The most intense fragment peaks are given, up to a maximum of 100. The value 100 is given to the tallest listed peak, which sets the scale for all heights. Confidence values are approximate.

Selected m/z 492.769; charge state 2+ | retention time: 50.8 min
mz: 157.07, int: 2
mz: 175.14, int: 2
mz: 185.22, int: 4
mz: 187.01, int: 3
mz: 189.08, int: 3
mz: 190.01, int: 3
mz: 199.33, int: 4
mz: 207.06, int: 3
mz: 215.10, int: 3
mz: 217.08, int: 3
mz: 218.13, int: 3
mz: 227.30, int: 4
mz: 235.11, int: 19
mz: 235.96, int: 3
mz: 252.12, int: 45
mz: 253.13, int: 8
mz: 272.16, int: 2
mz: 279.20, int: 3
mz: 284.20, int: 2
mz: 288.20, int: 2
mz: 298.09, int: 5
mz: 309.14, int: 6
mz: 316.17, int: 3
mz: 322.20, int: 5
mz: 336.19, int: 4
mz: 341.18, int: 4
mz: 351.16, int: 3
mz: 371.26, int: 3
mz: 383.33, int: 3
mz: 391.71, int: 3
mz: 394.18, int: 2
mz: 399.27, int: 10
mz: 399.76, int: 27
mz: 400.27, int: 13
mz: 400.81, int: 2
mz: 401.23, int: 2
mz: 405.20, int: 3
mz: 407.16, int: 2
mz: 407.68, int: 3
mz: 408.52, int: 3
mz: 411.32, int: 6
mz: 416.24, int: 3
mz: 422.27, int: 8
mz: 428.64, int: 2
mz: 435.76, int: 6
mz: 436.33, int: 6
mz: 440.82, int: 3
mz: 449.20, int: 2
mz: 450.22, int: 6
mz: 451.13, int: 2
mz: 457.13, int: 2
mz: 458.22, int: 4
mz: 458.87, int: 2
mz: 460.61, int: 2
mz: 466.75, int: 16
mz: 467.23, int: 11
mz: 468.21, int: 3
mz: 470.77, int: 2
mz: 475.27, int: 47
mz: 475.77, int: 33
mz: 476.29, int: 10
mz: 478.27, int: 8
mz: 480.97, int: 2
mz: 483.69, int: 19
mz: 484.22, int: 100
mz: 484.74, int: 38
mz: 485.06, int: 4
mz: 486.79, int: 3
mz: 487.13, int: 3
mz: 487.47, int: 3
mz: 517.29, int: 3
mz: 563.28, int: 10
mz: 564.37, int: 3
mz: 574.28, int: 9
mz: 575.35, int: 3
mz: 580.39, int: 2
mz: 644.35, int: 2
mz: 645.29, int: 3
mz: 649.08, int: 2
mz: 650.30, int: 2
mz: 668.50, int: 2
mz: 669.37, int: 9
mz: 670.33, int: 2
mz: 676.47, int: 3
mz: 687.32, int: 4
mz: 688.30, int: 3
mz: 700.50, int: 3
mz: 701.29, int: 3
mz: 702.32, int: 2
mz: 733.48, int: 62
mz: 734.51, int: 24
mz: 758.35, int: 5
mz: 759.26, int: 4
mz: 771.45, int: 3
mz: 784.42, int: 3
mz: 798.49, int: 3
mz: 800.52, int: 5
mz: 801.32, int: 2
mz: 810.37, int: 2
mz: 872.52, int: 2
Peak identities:
175.14 → y1
322.20 → y2
450.22 → y3
563.28 → y4
676.47 → y5
733.48 → y6
252.12 → b2
309.14 → b3
422.27 → b4
810.37 → b7
157.07 → y1-H2O
235.11 → b2-NH3
405.20 → b4-NH3
517.29 → b5-H2O
483.69 → precursor-H2O^2
484.74 → precursor-NH3^2
451.13 → y3 13C
564.37 → y4 13C
734.51 → y6 13C
Sequence: NHGLLQFR 99%
Mods: none
Formula: C44H69N15O11
Theoretical neutral mass: 983.5301 Da
Share of listed intensity explained: 34%
Backbone bonds with an ion: 6 of 7
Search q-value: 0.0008
Taxon: Prymnesium parvum
Neutral mass: 983.523 Da
Order taken from the database: N1-H2

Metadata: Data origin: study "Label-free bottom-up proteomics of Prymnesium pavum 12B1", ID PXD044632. The sample analysed here came from Prymnesium parvum. Recorded for this sample: strain: 12B1; material: lyophilized cell pellet; extract: tryptic peptides (urea/SDS lysate). Digestion enzyme: trypsin. Instrument used: Orbitrap Fusion. Fragmentation used: CID. Fragment masses are of low resolution, good to about 0.5 m/z.